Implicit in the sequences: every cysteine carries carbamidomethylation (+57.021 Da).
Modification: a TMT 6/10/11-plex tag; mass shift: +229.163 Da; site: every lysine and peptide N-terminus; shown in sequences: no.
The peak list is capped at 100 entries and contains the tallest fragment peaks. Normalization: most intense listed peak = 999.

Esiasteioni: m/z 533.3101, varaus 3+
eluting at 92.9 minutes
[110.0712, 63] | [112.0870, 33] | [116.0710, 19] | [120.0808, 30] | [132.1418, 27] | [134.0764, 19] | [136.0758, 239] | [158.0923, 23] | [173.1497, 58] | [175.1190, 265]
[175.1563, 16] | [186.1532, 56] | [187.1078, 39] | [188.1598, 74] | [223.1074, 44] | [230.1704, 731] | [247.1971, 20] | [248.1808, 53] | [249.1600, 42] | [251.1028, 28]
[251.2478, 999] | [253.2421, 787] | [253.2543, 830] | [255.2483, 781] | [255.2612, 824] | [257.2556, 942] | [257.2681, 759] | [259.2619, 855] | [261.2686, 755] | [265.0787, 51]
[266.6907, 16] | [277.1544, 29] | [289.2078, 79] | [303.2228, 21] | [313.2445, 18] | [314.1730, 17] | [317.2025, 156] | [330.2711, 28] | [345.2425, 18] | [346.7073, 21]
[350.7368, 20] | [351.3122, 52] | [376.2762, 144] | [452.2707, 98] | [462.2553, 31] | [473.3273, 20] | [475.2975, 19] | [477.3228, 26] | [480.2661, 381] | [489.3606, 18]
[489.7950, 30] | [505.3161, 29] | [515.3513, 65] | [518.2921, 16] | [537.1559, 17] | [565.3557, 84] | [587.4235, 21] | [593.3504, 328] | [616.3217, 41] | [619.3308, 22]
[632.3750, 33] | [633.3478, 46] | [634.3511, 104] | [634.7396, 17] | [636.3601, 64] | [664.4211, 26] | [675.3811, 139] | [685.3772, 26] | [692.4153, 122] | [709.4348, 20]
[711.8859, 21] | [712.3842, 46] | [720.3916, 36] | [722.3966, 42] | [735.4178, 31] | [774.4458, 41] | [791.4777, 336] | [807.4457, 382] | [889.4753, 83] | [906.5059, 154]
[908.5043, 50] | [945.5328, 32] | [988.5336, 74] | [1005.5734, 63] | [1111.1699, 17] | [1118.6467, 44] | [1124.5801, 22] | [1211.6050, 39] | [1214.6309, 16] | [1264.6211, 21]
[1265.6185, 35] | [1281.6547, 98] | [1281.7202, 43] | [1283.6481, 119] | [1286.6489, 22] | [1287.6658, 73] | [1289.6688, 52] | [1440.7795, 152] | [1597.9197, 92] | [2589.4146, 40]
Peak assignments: y1 +R (175.1190); y2^2+ +K (266.6907); y3^2+ +C (346.7073); y4 +V (791.4777); y6 +VD (1005.5734); y7 +L (1118.6467); y8 +Y (1281.7202); b1 +S (317.2025); b2 +Y (480.2661); b3 +L (593.3504); b4 +V (692.4153); b5 +D (807.4457); b6 +V (906.5059); y1-NH3 (158.0923); y2-NH3 (515.3513); y3-NH3 (675.3811); y4-NH3 (774.4458); y5-NH3 (889.4753); b2-H2O (462.2553); a1 (289.2078); a2 (452.2707); a3 (565.3557); a4 (664.4211); precursor (1597.9197); internal VDV (314.1730); immonium R-NH3 (112.0870); immonium Y (136.0758); cleaved tag (230.1704)
Putative peptide: SYLVDVCKR
Chance of being right: 99%
Mods: only the fixed ones | Molecular formula: C65[13C]8H122N16[15N]2O19S | Error: +1.3 ppm | Share of listed intensity explained: 29% | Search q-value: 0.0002 | Protein: Transmembrane protein 59 (MGAL_10B009662, A0A8B6BZN7) | Organism: Mytilus galloprovincialis | Precursor neutral mass: 1596.908 Da | Residues whose order the peaks leave open: none

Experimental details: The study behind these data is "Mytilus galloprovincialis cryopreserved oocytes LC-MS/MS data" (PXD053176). Organism(s): Mytilus galloprovincialis. Digestion was done with trypsin. Which instrument? LTQ Orbitrap Elite.